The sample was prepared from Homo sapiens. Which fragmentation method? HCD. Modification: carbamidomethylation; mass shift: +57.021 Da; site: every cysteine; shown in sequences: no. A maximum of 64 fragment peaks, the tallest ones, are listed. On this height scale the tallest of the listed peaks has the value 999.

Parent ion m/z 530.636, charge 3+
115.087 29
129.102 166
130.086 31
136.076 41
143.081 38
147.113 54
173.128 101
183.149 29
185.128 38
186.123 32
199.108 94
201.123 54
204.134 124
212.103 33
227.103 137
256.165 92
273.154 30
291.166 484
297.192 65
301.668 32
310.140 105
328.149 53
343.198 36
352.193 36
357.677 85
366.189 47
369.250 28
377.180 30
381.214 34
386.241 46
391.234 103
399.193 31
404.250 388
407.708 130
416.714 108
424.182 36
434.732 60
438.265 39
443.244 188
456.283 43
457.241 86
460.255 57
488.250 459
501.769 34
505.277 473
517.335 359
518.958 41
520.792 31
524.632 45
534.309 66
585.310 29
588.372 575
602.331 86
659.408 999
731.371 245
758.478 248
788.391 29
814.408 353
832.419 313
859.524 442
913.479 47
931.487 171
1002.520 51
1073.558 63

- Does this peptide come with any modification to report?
  None to report.

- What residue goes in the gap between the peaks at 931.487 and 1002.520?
  Measured gap 71.033 versus residue mass 71.037: a match to alanine (A).

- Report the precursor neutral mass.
  Applying (m/z − 1.00728) × 3 yields 1588.886 Da.

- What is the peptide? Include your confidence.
  KYVNPETVAALLSGK
ID confidence: 0.99

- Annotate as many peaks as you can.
    147.11 y1
  204.13 y2
  291.17 y3
  404.25 y4
  517.34 y5
  588.37 y6
  659.41 y7
  758.48 y8
  859.52 y9
  391.23 b3
  505.28 b4
  602.33 b5
  301.67 b5^2+
  731.37 b6
  366.19 b6^2+
  832.42 b7
  416.71 b7^2+
  931.49 b8
  1002.52 b9
  501.77 b9^2+
  1073.56 b10
  129.10 y1-H2O
  130.09 y1-NH3
  186.12 y2-H2O
  273.15 y3-H2O
  386.24 y4-H2O
  534.31 y11-H2O^2+
  488.25 b4-NH3
  357.68 b6-NH3^2+
  814.41 b7-H2O
  407.71 b7-H2O^2+
  913.48 b8-H2O
  457.24 b8-H2O^2+
  524.63 parent-H2O^3+
  115.09 internal-AA-CO
  143.08 internal-AA
  173.13 internal-TV-CO
  185.13 internal-AL
  199.11 internal-PE-CO
  201.12 internal-TV
  212.10 internal-NP
  227.10 internal-PE
  256.17 internal-AAL
  310.14 internal-PET-H2O
  328.15 internal-PET
  343.20 internal-TVAA
  369.25 internal-AALL
  377.18 internal-YVN
  136.08 Imm-Y

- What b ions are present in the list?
  b3, b4, b5, b6, b7, b8, b9 and b10.